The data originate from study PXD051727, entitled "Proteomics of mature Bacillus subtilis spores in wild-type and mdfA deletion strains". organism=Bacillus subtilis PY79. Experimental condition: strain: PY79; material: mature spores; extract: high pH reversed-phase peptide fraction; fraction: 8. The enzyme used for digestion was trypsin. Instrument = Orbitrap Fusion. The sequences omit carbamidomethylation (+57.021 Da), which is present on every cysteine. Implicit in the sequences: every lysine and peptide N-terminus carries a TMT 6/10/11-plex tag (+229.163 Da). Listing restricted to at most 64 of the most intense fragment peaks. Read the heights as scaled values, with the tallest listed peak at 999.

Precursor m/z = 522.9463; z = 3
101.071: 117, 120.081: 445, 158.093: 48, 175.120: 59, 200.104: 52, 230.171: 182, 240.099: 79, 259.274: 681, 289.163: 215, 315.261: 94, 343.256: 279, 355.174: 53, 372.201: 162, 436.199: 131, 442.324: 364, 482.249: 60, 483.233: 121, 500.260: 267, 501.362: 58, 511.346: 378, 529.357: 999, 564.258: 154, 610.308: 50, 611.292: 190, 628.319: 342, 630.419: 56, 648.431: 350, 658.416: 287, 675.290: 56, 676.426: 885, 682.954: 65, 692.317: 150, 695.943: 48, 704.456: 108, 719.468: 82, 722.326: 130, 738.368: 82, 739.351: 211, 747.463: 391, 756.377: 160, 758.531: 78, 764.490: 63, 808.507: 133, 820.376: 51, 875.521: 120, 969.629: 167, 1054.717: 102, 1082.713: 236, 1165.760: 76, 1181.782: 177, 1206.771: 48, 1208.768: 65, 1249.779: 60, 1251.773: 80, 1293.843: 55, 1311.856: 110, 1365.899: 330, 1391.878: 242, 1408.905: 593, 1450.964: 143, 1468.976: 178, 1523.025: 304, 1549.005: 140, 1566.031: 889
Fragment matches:
- y1, 175.120
- y3, 289.163
- y4, 436.199
- y5, 564.258
- y6, 692.317
- y7, 820.376
- b1, 343.256
- b2, 442.324
- b3, 529.357
- b4, 676.426
- b5, 747.463
- b6, 875.521
- y1-NH3, 158.093
- y4-CH4SO, 372.201
- y5-CH4SO, 500.260
- y6-CH4SO, 628.319
- y6-NH3, 675.290
- y7-CH4SO, 756.377
- b3-H2O, 511.346
- b4-H2O, 658.416
- a1, 315.261
- a3, 501.362
- a4, 648.431
- a5, 719.468
- Imm-Q, 101.071
- Imm-F, 120.081
- intact tag, 230.171
Leading candidate: LVSFAQQQM(ox)GGR
Conf.: 99%
Next best: none close
PTMs: oxidation on M9
Formula: C64[13C]4H112N19[15N]O20S
Monoisotopic mass: 1565.8187 Da
Precursor mass error: -1.0 ppm
Matched intensity: 52%
Cleavages seen: 10 of 11
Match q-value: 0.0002
Observed mass: 1565.817 Da